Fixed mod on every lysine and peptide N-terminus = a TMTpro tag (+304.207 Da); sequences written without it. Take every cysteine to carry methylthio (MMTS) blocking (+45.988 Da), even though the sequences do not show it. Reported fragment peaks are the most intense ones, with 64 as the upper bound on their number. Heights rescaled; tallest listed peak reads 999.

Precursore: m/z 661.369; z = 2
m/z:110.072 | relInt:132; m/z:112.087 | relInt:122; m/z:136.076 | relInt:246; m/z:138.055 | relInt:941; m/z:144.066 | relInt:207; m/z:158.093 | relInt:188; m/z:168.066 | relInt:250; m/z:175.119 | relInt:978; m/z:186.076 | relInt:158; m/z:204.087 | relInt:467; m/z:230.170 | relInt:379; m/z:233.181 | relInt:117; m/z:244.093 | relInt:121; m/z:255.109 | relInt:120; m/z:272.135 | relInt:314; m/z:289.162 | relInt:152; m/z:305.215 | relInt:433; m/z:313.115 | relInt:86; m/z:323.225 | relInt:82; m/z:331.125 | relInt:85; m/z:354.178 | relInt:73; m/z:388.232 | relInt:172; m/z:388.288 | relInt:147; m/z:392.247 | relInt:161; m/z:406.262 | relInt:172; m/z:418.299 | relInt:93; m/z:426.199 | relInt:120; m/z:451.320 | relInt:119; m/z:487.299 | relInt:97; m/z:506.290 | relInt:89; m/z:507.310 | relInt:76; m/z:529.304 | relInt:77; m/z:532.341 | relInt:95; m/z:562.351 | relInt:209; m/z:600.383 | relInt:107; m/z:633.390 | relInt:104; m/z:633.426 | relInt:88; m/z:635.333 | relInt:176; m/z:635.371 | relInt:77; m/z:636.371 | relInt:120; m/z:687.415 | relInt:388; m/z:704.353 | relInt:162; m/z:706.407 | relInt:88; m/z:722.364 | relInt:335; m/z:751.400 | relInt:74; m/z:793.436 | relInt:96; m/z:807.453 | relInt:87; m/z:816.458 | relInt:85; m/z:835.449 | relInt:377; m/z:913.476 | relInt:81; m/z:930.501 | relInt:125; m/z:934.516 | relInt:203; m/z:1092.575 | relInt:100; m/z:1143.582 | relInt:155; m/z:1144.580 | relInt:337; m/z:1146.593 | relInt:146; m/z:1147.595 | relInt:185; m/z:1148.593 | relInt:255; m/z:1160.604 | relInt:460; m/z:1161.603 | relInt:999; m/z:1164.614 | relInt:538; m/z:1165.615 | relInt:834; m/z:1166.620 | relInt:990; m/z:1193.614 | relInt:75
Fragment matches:
ion	m/z
y1 +R	175.119
y2 +N	289.162
y3 +V	388.232
y4 +V	487.299
y5 +L	600.383
y6 +S	687.415
y7 +E	816.458
y8 +N	930.501
b1 +S	392.247
b2 +N	506.290
b3 +E	635.333
b4 +S	722.364
b5 +L	835.449
b6 +V	934.516
y1-NH3	158.093
y2-NH3	272.135
y8-NH3	913.476
b4-H2O	704.353
a5	807.453
internal NES-H2O	313.115
internal NES	331.125
Imm-R-NH3	112.087
cleaved tag	305.215
Sequence: SNESLVVNR
Confidence: 99%
Mods: only the fixed ones
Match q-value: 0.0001
Observed mass: 1320.723 Da

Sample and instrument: Source species: Homo sapiens. Recorded for this sample: strain: LNCaP; material: nuclear lysate. Digestion of the proteins employed trypsin. The peptide ions were fragmented by HCD; the mass spectrometer was Orbitrap Exploris 480.